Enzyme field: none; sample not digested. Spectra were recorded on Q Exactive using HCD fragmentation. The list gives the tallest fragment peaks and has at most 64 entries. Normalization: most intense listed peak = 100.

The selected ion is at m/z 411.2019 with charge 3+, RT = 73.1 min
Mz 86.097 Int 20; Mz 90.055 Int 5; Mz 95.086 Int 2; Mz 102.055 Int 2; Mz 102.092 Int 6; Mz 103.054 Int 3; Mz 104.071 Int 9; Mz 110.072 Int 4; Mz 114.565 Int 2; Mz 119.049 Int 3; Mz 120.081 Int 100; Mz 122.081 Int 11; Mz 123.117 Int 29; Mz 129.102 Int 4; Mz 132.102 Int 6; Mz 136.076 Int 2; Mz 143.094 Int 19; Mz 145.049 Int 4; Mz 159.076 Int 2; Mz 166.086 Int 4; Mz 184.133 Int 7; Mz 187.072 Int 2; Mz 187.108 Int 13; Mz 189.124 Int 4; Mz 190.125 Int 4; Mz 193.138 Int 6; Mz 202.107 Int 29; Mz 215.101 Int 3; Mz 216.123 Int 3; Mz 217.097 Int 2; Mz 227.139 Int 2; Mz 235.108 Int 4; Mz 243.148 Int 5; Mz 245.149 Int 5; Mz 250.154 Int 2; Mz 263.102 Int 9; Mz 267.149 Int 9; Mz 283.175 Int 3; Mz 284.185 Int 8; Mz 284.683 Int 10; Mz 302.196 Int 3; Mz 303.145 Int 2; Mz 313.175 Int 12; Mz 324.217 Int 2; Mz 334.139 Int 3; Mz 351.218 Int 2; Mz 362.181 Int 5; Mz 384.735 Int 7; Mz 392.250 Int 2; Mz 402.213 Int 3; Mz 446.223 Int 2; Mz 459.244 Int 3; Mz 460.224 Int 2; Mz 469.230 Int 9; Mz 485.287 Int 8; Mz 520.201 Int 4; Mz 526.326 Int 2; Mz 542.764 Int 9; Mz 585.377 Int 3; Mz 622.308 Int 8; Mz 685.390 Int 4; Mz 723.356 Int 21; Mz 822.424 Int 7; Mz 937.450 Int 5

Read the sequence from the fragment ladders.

For the precursor at m/z 411.2019 in charge state 3+, the neutral mass is 1230.584 Da.

We read the y series from the C-terminus, starting from water plus a proton (19.018):
y1 166.086: +147.068 = F
y2 303.145: +137.059 = H
y3 459.244: +156.099 = R
y4 622.308: +163.064 = Y
y5 723.356: +101.048 = T
y6 822.424: +99.068 = V
y7 937.450: +115.026 = D
Going from the last y ion to the whole peptide (MH+): 294.14 = maybe F + F

Putting the steps together: <294.14>DVTYRHF. This is not a full sequence.

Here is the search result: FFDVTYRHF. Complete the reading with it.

294.14 Da is FF, whose residues add up to 294.137.
Its calculated mass is 1230.582 Da, and the precursor gives 1230.584.

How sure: very high
Fragment assignments: 120.081 imm F, 723.356 y5, 469.230 y7 2+, 267.149 a2, 542.764 y8 2+, 622.308 y4, 822.424 y6, 362.181 y5 2+, 937.450 y7, 110.072 imm H, 166.086 y1, 459.244 y3, 460.224 y7-H2O 2+, 303.145 y2, 136.076 imm Y